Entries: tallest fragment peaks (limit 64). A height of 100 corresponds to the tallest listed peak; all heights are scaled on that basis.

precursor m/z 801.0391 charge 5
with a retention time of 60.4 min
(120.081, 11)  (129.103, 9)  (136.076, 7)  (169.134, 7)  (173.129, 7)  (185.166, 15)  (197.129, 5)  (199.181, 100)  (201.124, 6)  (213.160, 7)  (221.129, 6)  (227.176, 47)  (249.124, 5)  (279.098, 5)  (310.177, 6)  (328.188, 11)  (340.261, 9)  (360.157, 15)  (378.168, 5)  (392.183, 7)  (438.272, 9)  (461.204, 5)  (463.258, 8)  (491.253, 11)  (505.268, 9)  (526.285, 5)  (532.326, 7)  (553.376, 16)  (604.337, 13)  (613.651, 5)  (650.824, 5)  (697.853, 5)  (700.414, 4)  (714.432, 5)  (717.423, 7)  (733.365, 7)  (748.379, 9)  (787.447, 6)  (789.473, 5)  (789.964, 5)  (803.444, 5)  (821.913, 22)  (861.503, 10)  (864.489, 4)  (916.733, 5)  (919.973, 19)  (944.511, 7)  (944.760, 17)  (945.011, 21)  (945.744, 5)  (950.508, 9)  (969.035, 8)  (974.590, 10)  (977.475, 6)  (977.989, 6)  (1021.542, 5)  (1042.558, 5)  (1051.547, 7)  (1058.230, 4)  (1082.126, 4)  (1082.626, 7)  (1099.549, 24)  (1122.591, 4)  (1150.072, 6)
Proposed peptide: LILVDYILFKGKWLTPFDPVFTEVDTFHLDKYK
Reliability: fairly high, 90%
Calculated monoisotopic mass: 4000.1430 Da
Precursor error: +4.0 ppm
Share of listed intensity explained: 68%
Cleavages seen: 14 of 32
Taxon: Homo sapiens
Neutral mass: 4000.159 Da
Stretches of unproven order: V4-Y6, I7-L14, P16-D18, P19-V20, E23-D25, H28-D30, Y32-K33
Annotation: 310.18 y2, 438.27 y3, 803.44 y6, 950.51 y7, 526.29 y8++, 697.85 y11++, 748.38 y12++, 821.91 y13++, 919.97 y15++, 613.65 y15+++, 1099.55 y18++, 733.37 y18+++, 1150.07 y19++, 227.18 b2, 340.26 b3, 717.42 b6, 1082.13 b18++, 129.10 y1-H2O, 199.18 a2, 169.13 internal PV-CO, 185.17 internal LV-CO, 197.13 internal PV, 213.16 internal LV, 221.13 internal FT-CO, 249.12 internal FT, 279.10 internal DY, 328.19 internal LVD, 360.16 internal PFD, 378.17 internal VDY, 392.18 internal DYI, 461.20 internal TPFD, 491.25 internal LVDY, 505.27 internal DYIL, 120.08 Imm-F, 136.08 Imm-Y, 1082.63 b18++ M+1

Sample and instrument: Species of origin: Homo sapiens. Proteolysis was carried out with trypsin. Frag. method: HCD.